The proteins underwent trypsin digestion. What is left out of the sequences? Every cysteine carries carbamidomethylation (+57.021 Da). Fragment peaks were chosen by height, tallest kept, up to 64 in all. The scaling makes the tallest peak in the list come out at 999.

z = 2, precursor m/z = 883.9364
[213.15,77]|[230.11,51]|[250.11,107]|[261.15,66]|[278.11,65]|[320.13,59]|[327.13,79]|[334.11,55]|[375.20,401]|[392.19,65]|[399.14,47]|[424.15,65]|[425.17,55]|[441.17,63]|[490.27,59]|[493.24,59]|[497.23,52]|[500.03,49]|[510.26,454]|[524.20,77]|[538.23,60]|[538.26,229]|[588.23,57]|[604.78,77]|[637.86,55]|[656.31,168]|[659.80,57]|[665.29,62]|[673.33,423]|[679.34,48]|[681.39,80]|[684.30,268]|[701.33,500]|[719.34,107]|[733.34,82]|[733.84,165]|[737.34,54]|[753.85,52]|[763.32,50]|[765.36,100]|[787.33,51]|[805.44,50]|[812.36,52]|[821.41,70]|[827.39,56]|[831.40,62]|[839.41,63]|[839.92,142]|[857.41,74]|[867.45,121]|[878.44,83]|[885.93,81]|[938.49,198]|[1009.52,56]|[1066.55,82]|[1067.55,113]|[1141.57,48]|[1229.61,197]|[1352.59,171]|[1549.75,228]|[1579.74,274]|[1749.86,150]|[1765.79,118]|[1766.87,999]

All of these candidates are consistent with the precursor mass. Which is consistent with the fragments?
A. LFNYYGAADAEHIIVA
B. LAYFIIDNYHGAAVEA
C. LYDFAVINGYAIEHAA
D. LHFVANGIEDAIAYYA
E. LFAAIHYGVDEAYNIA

LFNYYGAADAEHIIVA, candidate A.

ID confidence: near certain, 99%
Fragment assignments:
- 1766.87: prec+
- 701.33: b5+
- 673.33: a5+
- 375.20: b3+
- 684.30: b5-NH3+
- 538.26: b4+
- 938.49: y9+
- 1229.61: y12+
- 1352.59: b12+
- 867.45: y8+
- 733.34: b13++
- 1066.55: y11+
- 681.39: y6+
- 261.15: b2+
- 839.41: b15++
- 441.17: NYY internal
- 827.39: y15++
- 1009.52: y10+
- 753.85: y14++
- 812.36: b7-NH3+